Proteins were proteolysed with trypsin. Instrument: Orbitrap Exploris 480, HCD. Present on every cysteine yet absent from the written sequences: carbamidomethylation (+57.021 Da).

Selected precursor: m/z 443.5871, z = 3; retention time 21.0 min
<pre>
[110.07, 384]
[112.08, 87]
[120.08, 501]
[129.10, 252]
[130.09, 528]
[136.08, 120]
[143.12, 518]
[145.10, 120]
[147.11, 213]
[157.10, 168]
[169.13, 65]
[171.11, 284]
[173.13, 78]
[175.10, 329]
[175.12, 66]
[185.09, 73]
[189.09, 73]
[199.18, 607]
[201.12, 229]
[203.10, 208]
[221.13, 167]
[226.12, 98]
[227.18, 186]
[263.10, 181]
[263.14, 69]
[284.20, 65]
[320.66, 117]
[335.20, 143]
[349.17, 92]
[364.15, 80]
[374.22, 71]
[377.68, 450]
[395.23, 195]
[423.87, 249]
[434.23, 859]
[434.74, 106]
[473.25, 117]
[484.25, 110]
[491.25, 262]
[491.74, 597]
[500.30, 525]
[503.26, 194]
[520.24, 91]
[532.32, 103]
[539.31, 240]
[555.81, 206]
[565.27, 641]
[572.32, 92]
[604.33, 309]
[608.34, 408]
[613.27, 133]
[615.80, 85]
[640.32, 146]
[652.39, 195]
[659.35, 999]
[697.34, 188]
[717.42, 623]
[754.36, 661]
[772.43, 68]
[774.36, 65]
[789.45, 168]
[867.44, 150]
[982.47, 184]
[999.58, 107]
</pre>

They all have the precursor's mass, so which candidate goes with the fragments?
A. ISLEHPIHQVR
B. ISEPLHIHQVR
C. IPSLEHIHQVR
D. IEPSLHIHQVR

Result: B, ISEPLHIHQVR.

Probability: 0.99
Matched peaks: 110.07 [imm. H], 173.13 [a2], 201.12 [b2], 395.23 [y6²⁺], 500.30 [y8²⁺], 539.31 [y4], 555.81 [y9-H2O²⁺], 608.34 [y10²⁺], 652.39 [y5], 659.35 [b6-H2O], 772.43 [b7-H2O], 789.45 [y6], 999.58 [y8]